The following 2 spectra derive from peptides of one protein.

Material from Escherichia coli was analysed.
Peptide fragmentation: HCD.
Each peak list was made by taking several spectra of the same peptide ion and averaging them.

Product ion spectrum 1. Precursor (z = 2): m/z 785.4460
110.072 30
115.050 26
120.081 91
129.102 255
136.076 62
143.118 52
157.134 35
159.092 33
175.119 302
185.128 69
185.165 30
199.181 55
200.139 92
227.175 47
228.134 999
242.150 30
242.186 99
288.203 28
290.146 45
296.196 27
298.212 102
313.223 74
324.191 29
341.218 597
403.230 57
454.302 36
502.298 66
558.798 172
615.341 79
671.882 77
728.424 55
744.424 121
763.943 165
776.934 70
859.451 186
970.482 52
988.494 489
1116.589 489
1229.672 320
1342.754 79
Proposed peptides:
1. [Carbamyl]-ALLLKEDEIVIDR: 0.99
Annotated peaks:
b1+: 115.050
y1+: 175.119
int(LL-CO): 199.181
a2+: 200.139
int(LL): 227.175
b2+: 228.134
int(LK): 242.186
y2+: 290.146
a3+: 313.223
b3+: 341.218
y3+: 403.230
b4+: 454.302
y4+: 502.298
y9++: 558.798
y10++: 615.341
y11++: 671.882
y12++: 728.424
y6+: 744.424
p-NH3++: 776.934
y7+: 859.451
y8-H2O+: 970.482
y8+: 988.494
y9+: 1116.589
y10+: 1229.672
y11+: 1342.754

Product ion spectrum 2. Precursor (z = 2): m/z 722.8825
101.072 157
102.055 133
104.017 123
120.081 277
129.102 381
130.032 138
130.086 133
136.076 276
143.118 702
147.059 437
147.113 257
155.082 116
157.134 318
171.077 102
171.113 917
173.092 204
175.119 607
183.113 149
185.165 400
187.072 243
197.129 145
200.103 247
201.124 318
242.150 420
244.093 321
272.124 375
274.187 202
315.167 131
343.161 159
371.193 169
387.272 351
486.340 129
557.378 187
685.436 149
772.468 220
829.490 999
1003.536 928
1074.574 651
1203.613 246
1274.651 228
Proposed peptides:
1. AVAEAC[Propionamide]GSQAVIVR: 0.99
Annotated peaks:
imm(Q): 101.072
imm(E): 102.055
a2+: 143.118
b2+: 171.113
y1+: 175.119
int(QA): 200.103
b3+: 242.150
int(AEA): 272.124
y2+: 274.187
b4+: 371.193
y3+: 387.272
y4+: 486.340
y5+: 557.378
y6+: 685.436
y7+: 772.468
y8+: 829.490
y9+: 1003.536
y10+: 1074.574
y11+: 1203.613
y12+: 1274.651

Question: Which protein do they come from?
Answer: Phosphoenolpyruvate-protein phosphotransferase (ptsI, P08839).

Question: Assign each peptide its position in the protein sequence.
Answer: ALLLKEDEIVIDR (16-28), AVAEACGSQAVIVR (319-332).

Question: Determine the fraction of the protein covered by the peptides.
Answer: Coverage by residue: 27 of 575 (5%).